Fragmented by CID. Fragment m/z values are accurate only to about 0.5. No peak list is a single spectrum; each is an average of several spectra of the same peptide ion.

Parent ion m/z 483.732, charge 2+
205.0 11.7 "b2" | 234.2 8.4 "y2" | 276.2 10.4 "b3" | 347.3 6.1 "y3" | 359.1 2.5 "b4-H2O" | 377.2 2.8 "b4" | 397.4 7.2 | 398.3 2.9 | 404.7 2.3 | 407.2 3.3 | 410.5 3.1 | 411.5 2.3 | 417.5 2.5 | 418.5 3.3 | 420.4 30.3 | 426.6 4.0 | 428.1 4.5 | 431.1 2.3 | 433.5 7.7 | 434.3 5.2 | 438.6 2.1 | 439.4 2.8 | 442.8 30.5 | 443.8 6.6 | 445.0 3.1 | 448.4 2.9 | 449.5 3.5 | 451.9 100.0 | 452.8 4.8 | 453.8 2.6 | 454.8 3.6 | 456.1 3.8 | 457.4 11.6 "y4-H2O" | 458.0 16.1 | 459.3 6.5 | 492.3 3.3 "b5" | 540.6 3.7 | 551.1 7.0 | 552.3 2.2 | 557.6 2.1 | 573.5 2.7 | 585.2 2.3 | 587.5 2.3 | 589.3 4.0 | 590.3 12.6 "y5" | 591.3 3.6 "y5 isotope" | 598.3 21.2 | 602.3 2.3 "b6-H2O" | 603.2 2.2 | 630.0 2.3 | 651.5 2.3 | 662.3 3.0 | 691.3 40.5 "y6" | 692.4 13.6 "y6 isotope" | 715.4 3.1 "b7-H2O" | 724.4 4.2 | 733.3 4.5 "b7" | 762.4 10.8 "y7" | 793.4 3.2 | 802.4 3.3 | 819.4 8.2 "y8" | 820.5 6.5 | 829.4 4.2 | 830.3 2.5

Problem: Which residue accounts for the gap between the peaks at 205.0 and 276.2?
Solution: That is a gap of 71.2, so it matches alanine (A) (residue mass 71.0).

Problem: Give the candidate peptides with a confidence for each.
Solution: M[Oxidation]GATDQLSK
P(correct): 99%

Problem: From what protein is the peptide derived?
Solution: 2,3-dihydro-2,3-dihydroxybenzoate dehydrogenase (entA, P15047), residues 85 to 93.